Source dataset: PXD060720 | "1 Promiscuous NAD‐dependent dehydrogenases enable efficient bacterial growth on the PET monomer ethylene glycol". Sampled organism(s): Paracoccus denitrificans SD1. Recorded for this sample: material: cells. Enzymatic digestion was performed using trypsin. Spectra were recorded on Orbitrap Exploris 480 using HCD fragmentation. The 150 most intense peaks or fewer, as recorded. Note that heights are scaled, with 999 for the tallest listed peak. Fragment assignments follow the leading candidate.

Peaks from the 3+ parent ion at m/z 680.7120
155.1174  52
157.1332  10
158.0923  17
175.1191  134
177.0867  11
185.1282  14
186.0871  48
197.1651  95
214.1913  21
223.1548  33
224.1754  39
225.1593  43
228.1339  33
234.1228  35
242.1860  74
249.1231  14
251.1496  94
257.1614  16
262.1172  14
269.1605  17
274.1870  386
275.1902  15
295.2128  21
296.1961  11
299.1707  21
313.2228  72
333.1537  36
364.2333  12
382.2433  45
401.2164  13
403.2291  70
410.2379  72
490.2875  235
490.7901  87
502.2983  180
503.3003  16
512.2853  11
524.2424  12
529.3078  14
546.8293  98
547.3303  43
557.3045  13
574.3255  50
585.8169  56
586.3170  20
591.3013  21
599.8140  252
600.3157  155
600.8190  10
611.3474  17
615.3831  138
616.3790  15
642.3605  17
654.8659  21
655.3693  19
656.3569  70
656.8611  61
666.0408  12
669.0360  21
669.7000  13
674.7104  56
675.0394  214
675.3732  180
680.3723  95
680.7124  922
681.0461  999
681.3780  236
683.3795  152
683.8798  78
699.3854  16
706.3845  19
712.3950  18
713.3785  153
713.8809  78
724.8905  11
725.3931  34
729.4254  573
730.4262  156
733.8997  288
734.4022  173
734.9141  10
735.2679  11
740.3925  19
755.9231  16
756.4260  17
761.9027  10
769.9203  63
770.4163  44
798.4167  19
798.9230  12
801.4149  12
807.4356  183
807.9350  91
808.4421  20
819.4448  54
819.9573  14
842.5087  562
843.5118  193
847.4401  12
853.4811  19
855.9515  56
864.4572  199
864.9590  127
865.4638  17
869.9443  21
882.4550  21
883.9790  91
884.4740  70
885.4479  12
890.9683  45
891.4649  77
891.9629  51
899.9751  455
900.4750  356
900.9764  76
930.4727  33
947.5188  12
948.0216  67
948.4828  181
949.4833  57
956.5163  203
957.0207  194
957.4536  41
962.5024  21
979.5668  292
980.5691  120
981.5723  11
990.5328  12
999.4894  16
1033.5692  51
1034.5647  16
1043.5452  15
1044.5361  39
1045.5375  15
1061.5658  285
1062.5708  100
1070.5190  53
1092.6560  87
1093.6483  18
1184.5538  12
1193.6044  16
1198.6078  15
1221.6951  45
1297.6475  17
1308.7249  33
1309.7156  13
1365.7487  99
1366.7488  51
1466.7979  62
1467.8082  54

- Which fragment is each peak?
  y1 +R at 175.1191, y2 +V at 274.1870, y3 +E at 403.2291, y4 +V at 502.2983, y5 +I at 615.3831, y6 +N at 729.4254, y7 +L at 842.5087, y8 +H at 979.5668, y8++ at 490.2875, y9 +L at 1092.6560, y9++ at 546.8293, y10 +E at 1221.6951, y10++ at 611.3474, y11 +S at 1308.7249, y11++ at 654.8659, y12 +G at 1365.7487, y12++ at 683.3795, y13 +T at 1466.7979, y13++ at 733.8997, y14++ +F at 807.4356, y15++ +N at 864.4572, y16++ +A at 899.9751, y16+++ at 600.3157, y17++ +L at 956.5163, b2 +KL at 242.1860, b3 +A at 313.2228, b9 at 948.4828, b10 +L at 1061.5658, b11++ +H at 599.8140, b12++ +L at 656.3569, b13++ +N at 713.3785, b14++ +I at 769.9203, b16++ +VE at 883.9790, y1-NH3 at 158.0923, y2-NH3 at 257.1614, y6-NH3 at 712.3950, y13-H2O++ at 724.8905, y13-NH3++ at 725.3931, y15-NH3++ at 855.9515, y16-H2O++ at 890.9683, y16-NH3++ at 891.4649, y17-H2O++ at 947.5188, b2-H2O at 224.1754, b2-NH3 at 225.1593, b3-H2O at 295.2128, b3-NH3 at 296.1961, b4-NH3 at 410.2379, b5-NH3 at 557.3045, b8-H2O++ at 401.2164, b9-H2O at 930.4727, b10-H2O at 1043.5452, b10-NH3 at 1044.5361, b11-NH3++ at 591.3013, a2 at 214.1913, a10 at 1033.5692, prec-H2O+++ at 674.7104, prec-NH3+++ at 675.0394, prec+++ at 680.7124, int(LA-CO) at 157.1332, int(LA) at 185.1282, int(AN) at 186.0871, int(LH-CO) at 223.1548, int(LN) at 228.1339, int(NF-CO) at 234.1228, int(FT) at 249.1231, int(LH) at 251.1496, int(NF) at 262.1172, int(LAN) at 299.1707, int(ANF) at 333.1537, int(LHL) at 364.2333, y2 isotope at 275.1902, y8++ isotope at 490.7901, y4 isotope at 503.3003, y9++ isotope at 547.3303, y11++ isotope at 655.3693, b12++ isotope at 656.8611, prec-NH3+++ isotope at 675.3732, prec+++ isotope at 681.0461, prec+++ 2nd isotope at 681.3780, y12++ isotope at 683.8798, b13++ isotope at 713.8809, y6 isotope at 730.4262, y13++ isotope at 734.4022, b14++ isotope at 770.4163, y14++ isotope at 807.9350, y14++ 2nd isotope at 808.4421, y7 isotope at 843.5118, y15++ isotope at 864.9590, y15++ 2nd isotope at 865.4638, b16++ isotope at 884.4740, y16-NH3++ isotope at 891.9629, y16++ isotope at 900.4750, y16++ 2nd isotope at 900.9764, b9 isotope at 949.4833, y17++ isotope at 957.0207, y8 isotope at 980.5691, y8 2nd isotope at 981.5723, a10 isotope at 1034.5647, b10-NH3 isotope at 1045.5375, b10 isotope at 1062.5708, y12 isotope at 1366.7488, y13 isotope at 1467.8082

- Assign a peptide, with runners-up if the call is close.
  1) KLANFTGSELHLNIVEVR, probability 0.99